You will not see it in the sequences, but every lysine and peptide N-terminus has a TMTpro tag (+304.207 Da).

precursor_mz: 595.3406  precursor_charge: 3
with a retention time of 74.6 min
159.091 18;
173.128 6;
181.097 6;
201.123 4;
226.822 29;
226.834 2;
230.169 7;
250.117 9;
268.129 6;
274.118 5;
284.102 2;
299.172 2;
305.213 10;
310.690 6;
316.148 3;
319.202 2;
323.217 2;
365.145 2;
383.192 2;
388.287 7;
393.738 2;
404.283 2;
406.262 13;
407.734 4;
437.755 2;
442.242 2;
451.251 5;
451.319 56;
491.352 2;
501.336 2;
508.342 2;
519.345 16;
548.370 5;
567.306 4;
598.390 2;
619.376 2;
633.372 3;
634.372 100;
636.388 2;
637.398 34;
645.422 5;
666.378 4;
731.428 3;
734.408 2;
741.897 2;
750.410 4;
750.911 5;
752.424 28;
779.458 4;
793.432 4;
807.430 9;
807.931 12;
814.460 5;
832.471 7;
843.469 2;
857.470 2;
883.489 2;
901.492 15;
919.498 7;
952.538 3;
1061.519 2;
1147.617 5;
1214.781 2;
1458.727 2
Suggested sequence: TIDPTSIDWK
Reliability: confident
Calculated mass: 1783.0013 Da; Intensity explained: 67%; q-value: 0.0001; Organism: Bdellovibrio bacteriovorus; Measured neutral mass: 1783.000 Da; Order taken from the database: none
Labelled peaks:
451.319: y1
637.398: y2
319.202: y2 2+
752.424: y3
952.538: y5
406.262: b1
519.345: b2
634.372: b3
731.428: b4
832.471: b5
919.498: b6
1147.617: b8
310.690: y2-NH3 2+
734.408: y3-H2O
567.306: y7-NH3 2+
501.336: b2-H2O
814.460: b5-H2O
901.492: b6-H2O
491.352: a2
173.128: internal-SI-CO
201.123: internal-SI
316.148: internal-SID
159.091: immonium W
305.213: intact tag

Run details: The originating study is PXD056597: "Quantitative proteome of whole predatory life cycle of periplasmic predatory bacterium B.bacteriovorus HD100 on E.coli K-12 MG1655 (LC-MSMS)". Species sampled: Bdellovibrio bacteriovorus HD100. Experimental condition: strain: HD100 and K-12 MG1655; material: cell pellet; genotype: wild type; medium: Ca/HEPES buffer. Protease used: trypsin. MS/MS acquired on Orbitrap Fusion Lumos.